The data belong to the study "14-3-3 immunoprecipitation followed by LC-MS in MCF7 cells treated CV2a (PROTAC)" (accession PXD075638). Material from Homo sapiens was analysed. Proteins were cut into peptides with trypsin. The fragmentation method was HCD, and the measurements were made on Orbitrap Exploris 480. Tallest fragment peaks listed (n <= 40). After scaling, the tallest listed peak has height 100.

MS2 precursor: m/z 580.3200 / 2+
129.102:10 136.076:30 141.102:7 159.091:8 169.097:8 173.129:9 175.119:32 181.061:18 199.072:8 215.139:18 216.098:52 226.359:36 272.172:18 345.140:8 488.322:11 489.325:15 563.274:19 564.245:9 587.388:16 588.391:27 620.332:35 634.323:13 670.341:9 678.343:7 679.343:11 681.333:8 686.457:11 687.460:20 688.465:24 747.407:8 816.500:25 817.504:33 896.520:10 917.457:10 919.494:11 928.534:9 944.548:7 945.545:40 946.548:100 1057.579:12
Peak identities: 175.119 is y1 +R, 488.322 is y4 +SLL, 587.388 is y5 +V, 686.457 is y6 +V, 944.548 is y8 +EE, 216.098 is b2 +SQ, 345.140 is b3 +E, 199.072 is b2-NH3
Top candidate: SQEEVVSLLR
Assignment confidence: 99%
Mods: none
Formula: C49H86N14O18
Calculated monoisotopic mass: 1158.6245 Da
Explained intensity: 19%
Protein match: Partitioning defective 3 homolog (PARD3, Q8TEW0)
Taxon: Homo sapiens
Precursor neutral mass: 1158.625 Da